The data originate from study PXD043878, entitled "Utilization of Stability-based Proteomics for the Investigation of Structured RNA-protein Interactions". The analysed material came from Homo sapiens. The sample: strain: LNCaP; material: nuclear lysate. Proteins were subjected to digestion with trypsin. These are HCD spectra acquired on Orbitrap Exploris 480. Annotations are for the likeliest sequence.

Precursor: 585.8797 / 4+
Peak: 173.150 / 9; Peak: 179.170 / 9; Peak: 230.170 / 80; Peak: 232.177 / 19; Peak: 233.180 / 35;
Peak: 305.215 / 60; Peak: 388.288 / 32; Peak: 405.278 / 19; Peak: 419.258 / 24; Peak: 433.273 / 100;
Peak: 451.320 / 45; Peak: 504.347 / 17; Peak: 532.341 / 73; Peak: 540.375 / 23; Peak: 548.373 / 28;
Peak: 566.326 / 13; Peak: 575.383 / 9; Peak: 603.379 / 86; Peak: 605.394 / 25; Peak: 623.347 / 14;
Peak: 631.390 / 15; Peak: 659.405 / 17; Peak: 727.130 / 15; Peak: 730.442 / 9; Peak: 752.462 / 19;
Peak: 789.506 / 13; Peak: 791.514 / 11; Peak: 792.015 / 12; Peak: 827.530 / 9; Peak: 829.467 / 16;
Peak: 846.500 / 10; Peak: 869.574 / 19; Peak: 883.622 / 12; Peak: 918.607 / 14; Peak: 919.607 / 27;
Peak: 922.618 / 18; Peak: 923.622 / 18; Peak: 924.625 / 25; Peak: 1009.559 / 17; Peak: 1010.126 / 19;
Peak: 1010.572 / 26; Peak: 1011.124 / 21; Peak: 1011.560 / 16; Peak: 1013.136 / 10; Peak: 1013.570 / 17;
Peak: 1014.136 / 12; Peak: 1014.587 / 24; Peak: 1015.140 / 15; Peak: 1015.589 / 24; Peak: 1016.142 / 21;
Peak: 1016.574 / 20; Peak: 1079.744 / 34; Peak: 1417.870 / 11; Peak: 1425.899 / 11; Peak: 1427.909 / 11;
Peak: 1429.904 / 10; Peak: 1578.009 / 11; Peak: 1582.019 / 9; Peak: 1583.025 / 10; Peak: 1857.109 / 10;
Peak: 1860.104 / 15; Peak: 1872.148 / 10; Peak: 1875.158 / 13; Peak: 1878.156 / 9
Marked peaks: 451.32 (y1 +K[TMTpro]), 883.62 (y2 +K[TMTpro]), 1079.74 (y4 +PV), 540.38 (y4^2+), 869.57 (y7^2+ +PEK[TMTpro]), 433.27 (b1 +[TMTpro]-Q), 532.34 (b2 +V), 603.38 (b3 +A), 829.47 (b5 +PE), 631.39 (b6^2+ +K[TMTpro]), 405.28 (a1), 504.35 (a2), 575.38 (a3), 659.41 (int(PEK[TMTpro])), 730.44 (int(APEK[TMTpro])), 305.22 (tag ion)
Peptide call: [TMTpro]-QVAPEK[TMTpro]PVK[TMTpro]K[TMTpro]
Certainty: confident
Mods: a TMTpro tag on the N-terminus, a TMTpro tag on K6, a TMTpro tag on K9 and a TMTpro tag on K10; Theoretical neutral mass: 2339.5047 Da; Error: -6.4 ppm; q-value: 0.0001; Source protein: Activated RNA polymerase II transcriptional coactivator p15 (SUB1, P53999); Residues: 30-39; Organism: Homo sapiens; Order taken from the database: P4-E5, P7-V8